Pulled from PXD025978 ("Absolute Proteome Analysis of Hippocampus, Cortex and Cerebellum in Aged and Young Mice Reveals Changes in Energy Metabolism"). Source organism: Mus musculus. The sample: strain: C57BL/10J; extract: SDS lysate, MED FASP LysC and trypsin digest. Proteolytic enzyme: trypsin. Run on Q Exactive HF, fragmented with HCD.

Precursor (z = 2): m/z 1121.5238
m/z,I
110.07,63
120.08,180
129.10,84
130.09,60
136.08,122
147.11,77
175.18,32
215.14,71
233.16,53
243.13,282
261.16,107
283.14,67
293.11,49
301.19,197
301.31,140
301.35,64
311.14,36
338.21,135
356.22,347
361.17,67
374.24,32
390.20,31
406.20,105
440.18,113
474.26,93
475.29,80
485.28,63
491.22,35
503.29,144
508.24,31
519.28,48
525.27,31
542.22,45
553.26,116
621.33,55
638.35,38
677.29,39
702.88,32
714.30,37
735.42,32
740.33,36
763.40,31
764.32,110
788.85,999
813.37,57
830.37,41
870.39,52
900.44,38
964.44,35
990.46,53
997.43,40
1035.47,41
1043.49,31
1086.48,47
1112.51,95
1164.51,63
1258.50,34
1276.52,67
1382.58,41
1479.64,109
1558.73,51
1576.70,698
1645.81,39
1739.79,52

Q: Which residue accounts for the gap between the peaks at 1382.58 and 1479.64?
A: gap=97.06; residue=proline (P); residue mass=97.05

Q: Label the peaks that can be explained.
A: 788.85 = y16^2 | 1576.70 = y16 | 356.22 = b3 | 243.13 = b2 | 301.19 = y3 | 120.08 = imm F | 503.29 = b4 | 338.21 = b3-H2O | 136.08 = imm Y | 764.32 = y8 | 1479.64 = y15 | 261.16 = int LF | 1112.51 = prec-H2O^2 | 129.10 = y1-H2O | 475.29 = a4 | 147.11 = y1 | 215.14 = a2 | 283.14 = int FY-CO | 1164.51 = y12 | 485.28 = b4-H2O | 130.09 = y1-NH3 | 233.16 = int LF-CO | 1739.79 = y17 | 870.39 = y17^2 | 542.22 = int PPSME | 1382.58 = y14 | 1035.47 = y11 | 677.29 = y7 | 311.14 = int FY | 740.33 = y15^2 | 964.44 = y10 | 491.22 = y5 | 374.24 = int LLF | 763.40 = b6

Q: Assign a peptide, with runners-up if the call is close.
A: ELLFYPPSMEATVSGESCPGK
Certainty: 0.99
Other possibilities: nothing close